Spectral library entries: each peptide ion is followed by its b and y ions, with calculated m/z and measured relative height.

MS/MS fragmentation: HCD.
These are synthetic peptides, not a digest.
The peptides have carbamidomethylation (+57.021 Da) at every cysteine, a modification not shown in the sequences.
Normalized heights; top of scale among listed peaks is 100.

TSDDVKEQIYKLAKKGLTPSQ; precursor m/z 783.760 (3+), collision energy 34
147.076 100 [y1]
189.087 11 [b2]
234.108 22 [y2]
331.161 45 [y3]
388.177 5 [b7++]
419.141 16 [b4]
432.209 8 [y4]
518.209 8 [b5]
710.870 5 [b12++]
730.409 6 [y7]
810.436 9 [b14++]
858.504 7 [y8]
903.405 7 [b8]
929.541 13 [y9]
959.536 5 [b17++]
1010.060 13 [b18++]
1016.490 7 [b9]
1042.625 8 [y10]
1170.720 6 [y11]

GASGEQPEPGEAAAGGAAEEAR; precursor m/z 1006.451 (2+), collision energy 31
129.066 2 [b2]
175.119 4 [y1]
216.098 4 [b3]
246.156 9 [y2]
273.119 4 [b4]
375.199 7 [y3]
402.162 27 [b5]
504.241 4 [y4]
530.221 19 [b6]
575.278 6 [y5]
627.273 4 [b7]
628.797 39 [y14++]
646.315 3 [y6]
693.318 1 [y15++]
703.337 6 [y7]
741.845 19 [y16++]
756.316 15 [b8]
760.358 23 [y8]
805.874 3 [y17++]
831.396 19 [y9]
853.369 1 [b9]
902.433 17 [y10]
910.390 1 [b10]
942.422 1 [y20++]
973.470 21 [y11]
1039.433 2 [b11]
1102.512 4 [y12]
1110.470 1 [b12]
1159.534 6 [y13]
1181.507 1 [b13]
1252.544 1 [b14]
1256.587 100 [y14]
1309.566 1 [b15]
1385.629 7 [y15]
1437.624 1 [b17]
1482.682 94 [y16]
1610.740 2 [y17]
1739.783 1 [y18]

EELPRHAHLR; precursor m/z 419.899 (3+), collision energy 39
175.119 95 [y1]
213.135 33 [y3++]
248.653 6 [y4++]
259.092 15 [b2]
288.203 41 [y2]
317.183 22 [y5++]
395.233 14 [y6++]
425.262 42 [y3]
443.760 100 [y7++]
496.299 41 [y4]
500.302 29 [y8++]
564.823 9 [y9++]
625.330 2 [b5]
633.358 49 [y5]

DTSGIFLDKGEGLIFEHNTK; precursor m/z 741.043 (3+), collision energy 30
147.113 14 [y1]
217.082 34 [b2]
248.160 6 [y2]
304.114 5 [b3]
361.135 29 [b4]
362.203 15 [y3]
388.190 16 [y6++]
444.732 11 [y7++]
474.219 14 [b5]
499.262 21 [y4]
529.785 5 [y9++]
628.305 23 [y5]
667.335 7 [b13++]
686.865 14 [y12++]
744.378 23 [y13++]
775.373 79 [y6]
800.920 24 [y14++]
874.454 100 [y15++]
888.457 35 [y7]
930.996 15 [y16++]
959.507 47 [y17++]
1001.541 6 [y8]
1003.023 50 [y18++]
1058.563 16 [y9]
1220.579 19 [b12]
1244.627 15 [y11]
1333.663 7 [b13]

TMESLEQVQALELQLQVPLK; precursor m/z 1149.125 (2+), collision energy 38
147.113 20 [y1]
233.095 29 [b2]
260.197 19 [y2]
357.250 100 [y3]
362.138 7 [b3]
449.170 5 [b4]
456.318 24 [y4]
584.377 4 [y5]
691.297 5 [b6]
697.461 10 [y6]
819.355 5 [b7]
825.519 6 [y7]
938.603 7 [y8]
1067.646 4 [y9]
1180.730 6 [y10]
1251.767 4 [y11]

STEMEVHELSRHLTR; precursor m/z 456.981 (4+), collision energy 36
175.119 32 [y1]
189.087 16 [b2]
263.658 2 [y4++]
276.167 7 [y2]
383.548 47 [y9+++]
385.225 8 [y6++]
389.251 8 [y3]
416.570 10 [y10+++]
441.767 32 [y7++]
503.265 6 [y12+++]
506.288 67 [y8++]
526.310 19 [y4]
546.279 1 [y13+++]
574.818 100 [y9++]
624.352 59 [y10++]
688.873 64 [y11++]
754.394 28 [y12++]
818.915 2 [y13++]

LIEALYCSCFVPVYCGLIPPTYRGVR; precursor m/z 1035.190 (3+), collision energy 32
175.119 43 [y1]
227.175 100 [b2]
331.209 8 [y3]
356.218 51 [b3]
427.255 79 [b4]
473.267 93 [y8++]
540.339 13 [b5]
776.409 9 [y13++]
874.469 64 [y15++]
924.003 25 [y16++]
945.526 23 [y8]
997.538 11 [y17++]
1077.553 16 [y18++]
1110.496 10 [b9]
1201.084 54 [y20++]
1282.616 47 [y21++]
1374.677 16 [y23++]

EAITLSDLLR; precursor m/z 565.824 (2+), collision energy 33
175.119 10 [y1]
201.087 45 [b2]
288.203 4 [y2]
302.177 1 [y5++]
314.171 7 [b3]
358.719 1 [y6++]
401.287 19 [y3]
409.243 1 [y7++]
415.219 5 [b4]
465.785 1 [y8++]
516.314 13 [y4]
528.303 1 [b5]
603.346 89 [y5]
716.430 57 [y6]
817.478 100 [y7]
930.562 18 [y8]
1001.599 2 [y9]

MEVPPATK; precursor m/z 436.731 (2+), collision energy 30
147.113 4 [y1]
248.160 3 [y2]
257.155 6 [y5++]
261.090 59 [b2]
306.689 1 [y6++]
319.198 2 [y3]
360.159 5 [b3]
416.250 17 [y4]
513.303 100 [y5]
612.372 30 [y6]
741.414 12 [y7]

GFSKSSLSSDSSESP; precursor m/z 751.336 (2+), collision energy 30
116.071 100 [y1]
203.103 90 [y2]
205.097 11 [b2]
594.288 10 [b6]
707.372 17 [b7]
794.404 6 [b8]
996.463 12 [b10]
1083.495 13 [b11]
1170.527 6 [b12]
1299.570 17 [b13]
1386.602 14 [b14]

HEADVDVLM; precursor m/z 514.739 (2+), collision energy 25
150.058 29 [y1]
263.142 25 [y2]
267.109 2 [b2]
334.138 3 [b6++]
383.672 7 [b7++]
453.173 2 [b4]
552.241 4 [b5]
667.268 38 [b6]
766.337 100 [b7]
879.421 30 [b8]